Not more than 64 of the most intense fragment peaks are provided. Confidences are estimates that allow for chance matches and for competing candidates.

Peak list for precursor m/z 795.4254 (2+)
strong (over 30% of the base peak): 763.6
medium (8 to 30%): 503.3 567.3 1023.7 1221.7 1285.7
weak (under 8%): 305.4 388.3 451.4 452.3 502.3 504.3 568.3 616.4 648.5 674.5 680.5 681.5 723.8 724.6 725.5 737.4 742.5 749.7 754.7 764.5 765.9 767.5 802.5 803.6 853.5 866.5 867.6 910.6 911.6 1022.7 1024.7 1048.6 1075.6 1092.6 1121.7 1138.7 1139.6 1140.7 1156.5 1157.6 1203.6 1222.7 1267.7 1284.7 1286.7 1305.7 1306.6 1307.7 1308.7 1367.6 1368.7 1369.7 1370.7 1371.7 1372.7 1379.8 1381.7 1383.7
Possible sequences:
  [+304.2054]-M[+15.9949]DLGEC[+57.0215]LK[+304.2054]: secure
Chemical formula: C53[13C]14H116N16[15N]2O21S2
Monoisotopic mass: 1588.8414 Da
Share of listed intensity explained: 29%
Bonds covered: 6 of 7
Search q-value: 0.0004
From protein: RNA-binding protein Luc7-like (Luc7l2, B2RYP6)
Order not fixed by the main ion series: C6-L7
Assigned peaks:
  451.4 y1
  452.3 b1
  503.3 y6-H2O++
  567.3 b2
  568.3 b2 iso1
  680.5 b3
  681.5 b3 iso1
  724.6 y3
  725.5 y3 iso1
  737.4 b4
  866.5 b5
  867.6 b5 iso1
  910.6 y5
  911.6 y5 iso1
  1023.7 y6
  1024.7 y6 iso1
  1138.7 y7
  1139.6 b7
  1140.7 b7 iso1

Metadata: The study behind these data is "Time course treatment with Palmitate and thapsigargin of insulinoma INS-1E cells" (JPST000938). The sample originates from Rattus rattus. The sample: material: INS-1E insulinoma cells; strain: INS-1E. The sample was digested using trypsin. These are CID spectra acquired on LTQ Orbitrap Velos. Fragments were measured at unit resolution, so match them within 0.5 m/z.